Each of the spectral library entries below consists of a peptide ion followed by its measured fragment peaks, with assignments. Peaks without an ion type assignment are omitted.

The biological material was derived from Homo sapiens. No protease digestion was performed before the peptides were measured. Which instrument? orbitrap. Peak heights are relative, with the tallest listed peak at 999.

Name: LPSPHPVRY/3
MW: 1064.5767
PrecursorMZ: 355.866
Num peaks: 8
384.713 66 y6++
428.229 39 y7++
437.253 43 y3+
517.279 41 y4-NH3+
534.305 999 y4+
671.364 493 y5+
768.418 217 y6+
855.448 152 y7+
How sure: 0.99